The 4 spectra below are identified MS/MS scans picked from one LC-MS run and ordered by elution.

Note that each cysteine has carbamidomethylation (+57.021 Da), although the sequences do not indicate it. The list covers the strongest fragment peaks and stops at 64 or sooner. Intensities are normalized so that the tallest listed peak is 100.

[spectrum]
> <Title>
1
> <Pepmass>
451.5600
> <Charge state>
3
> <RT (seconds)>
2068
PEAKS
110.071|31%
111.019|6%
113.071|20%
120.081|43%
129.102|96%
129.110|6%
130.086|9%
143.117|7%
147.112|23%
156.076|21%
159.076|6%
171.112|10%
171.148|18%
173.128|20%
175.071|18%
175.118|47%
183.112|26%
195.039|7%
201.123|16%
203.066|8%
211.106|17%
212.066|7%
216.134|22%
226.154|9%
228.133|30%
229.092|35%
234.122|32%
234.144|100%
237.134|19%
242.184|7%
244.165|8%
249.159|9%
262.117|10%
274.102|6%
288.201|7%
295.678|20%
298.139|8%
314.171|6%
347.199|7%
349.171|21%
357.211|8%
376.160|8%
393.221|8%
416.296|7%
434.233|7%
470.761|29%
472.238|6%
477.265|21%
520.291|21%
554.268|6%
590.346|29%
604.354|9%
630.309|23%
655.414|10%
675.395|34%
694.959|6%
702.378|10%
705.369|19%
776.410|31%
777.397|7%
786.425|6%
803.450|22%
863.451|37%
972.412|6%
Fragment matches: 147.112 is y1 +K | 234.144 is y2 +S | 349.171 is y3 +D | 477.265 is y4 +K | 590.346 is y5 +I | 295.678 is y5(2+) | 705.369 is y6 +D | 776.410 is y7 +A | 863.451 is y8 +S | 228.133 is b2 +IN | 129.102 is y1-H2O | 130.086 is y1-NH3 | 216.134 is y2-H2O | 554.268 is y10-H2O(2+) | 211.106 is b2-NH3 | 274.102 is internal-SAD | 357.211 is internal-DIK | 472.238 is internal-DIKD | 120.081 is imm. F
Assignment: INN(+0.98)FSADIKDSK (98%)
Precursor error: -2.8 ppm; Order taken from the database: I1-N2, N3-F4

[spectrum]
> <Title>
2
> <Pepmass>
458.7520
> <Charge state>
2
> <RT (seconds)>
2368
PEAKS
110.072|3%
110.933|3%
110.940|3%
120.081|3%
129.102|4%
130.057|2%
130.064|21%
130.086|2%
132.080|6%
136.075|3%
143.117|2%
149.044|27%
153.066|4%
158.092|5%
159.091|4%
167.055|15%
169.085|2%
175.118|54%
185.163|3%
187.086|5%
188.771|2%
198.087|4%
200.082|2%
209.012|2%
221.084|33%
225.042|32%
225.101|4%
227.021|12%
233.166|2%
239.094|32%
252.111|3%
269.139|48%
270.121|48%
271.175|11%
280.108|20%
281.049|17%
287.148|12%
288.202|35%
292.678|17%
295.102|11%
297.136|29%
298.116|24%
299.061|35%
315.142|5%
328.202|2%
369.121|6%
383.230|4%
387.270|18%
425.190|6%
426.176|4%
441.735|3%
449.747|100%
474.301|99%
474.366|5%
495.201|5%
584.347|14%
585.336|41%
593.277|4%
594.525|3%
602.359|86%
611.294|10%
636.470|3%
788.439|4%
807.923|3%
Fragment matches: 175.118 is y1 +R | 288.202 is y2 +I | 387.270 is y3 +V | 474.301 is y4 +S | 602.359 is y5 +Q | 788.439 is y6 +W | 315.142 is b2 +QW | 158.092 is y1-NH3 | 271.175 is y2-NH3 | 584.347 is y5-H2O | 585.336 is y5-NH3 | 292.678 is y5-H2O(2+) | 297.136 is b2-H2O | 298.116 is b2-NH3 | 425.190 is b3-H2O | 426.176 is b3-NH3 | 611.294 is b5-H2O | 287.148 is a2 | 449.747 is p-H2O(2+) | 159.091 is imm. W
Assignment: QWQSVIR (99%)
Precursor error: -3.5 ppm; Order taken from the database: none

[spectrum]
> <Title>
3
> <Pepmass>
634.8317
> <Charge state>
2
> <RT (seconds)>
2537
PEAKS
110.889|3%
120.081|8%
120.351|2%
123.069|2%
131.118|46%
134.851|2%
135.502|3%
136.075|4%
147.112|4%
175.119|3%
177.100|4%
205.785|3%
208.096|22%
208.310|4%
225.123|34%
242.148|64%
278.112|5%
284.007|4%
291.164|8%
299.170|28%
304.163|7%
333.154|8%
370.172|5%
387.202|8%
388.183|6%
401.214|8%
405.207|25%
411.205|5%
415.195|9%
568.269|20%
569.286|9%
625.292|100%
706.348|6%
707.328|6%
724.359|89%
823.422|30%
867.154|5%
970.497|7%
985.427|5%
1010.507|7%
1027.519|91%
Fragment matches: 147.112 is y1 +K | 291.164 is y3 +GS | 405.207 is y4 +N | 568.269 is y5 +Y | 625.292 is y6 +G | 724.359 is y7 +V | 823.422 is y8 +V | 970.497 is y9 +F | 1027.519 is y10 +G | 242.148 is b2 +LQ | 299.170 is b3 +G | 388.183 is y4-NH3 | 706.348 is y7-H2O | 707.328 is y7-NH3 | 569.286 is y11-H2O(2+) | 225.123 is b2-NH3 | 278.112 is internal-YN | 304.163 is internal-GFV | 333.154 is internal-QGF | 120.081 is imm. F | 136.075 is imm. Y
Assignment: LQGFVVGYNGSK (99%)
Precursor error: -5.7 ppm; Order taken from the database: L1-Q2, G10-S11

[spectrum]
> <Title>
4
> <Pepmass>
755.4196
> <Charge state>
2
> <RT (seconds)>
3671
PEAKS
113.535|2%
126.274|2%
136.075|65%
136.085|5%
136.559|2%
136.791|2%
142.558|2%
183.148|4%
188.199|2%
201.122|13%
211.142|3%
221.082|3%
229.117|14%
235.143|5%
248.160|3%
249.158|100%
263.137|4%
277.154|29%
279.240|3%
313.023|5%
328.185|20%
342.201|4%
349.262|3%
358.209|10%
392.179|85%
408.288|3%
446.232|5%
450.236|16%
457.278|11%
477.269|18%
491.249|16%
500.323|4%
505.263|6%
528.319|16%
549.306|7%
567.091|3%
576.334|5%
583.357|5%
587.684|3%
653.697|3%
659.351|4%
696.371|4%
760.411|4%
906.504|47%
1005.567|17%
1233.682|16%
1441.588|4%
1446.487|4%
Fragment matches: 248.160 is y2 +TK | 450.236 is y4 +AM | 549.306 is y5 +V | 696.371 is y6 +F | 906.504 is y8 +PL | 1005.567 is y9 +V | 1233.682 is y11 +DI | 277.154 is b2 +YI | 392.179 is b3 +D | 505.263 is b4 +I | 249.158 is a2 | 477.269 is a4 | 183.148 is internal-PL-CO | 201.122 is internal-ID-CO | 211.142 is internal-PL | 229.117 is internal-ID | 328.185 is internal-DIV | 342.201 is internal-IDI | 358.209 is internal-PLF | 457.278 is internal-VPLF | 528.319 is internal-PLFVA | 659.351 is internal-PLFVAM | 136.075 is imm. Y
Assignment: YIDIVPLFVAMTK (99%)
Precursor error: -4.4 ppm; Order taken from the database: Y1-I2, P6-L7, A10-M11, T12-K13

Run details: Organism of origin: Homo sapiens. Digestion of the proteins employed trypsin. Fragmentation used: HCD.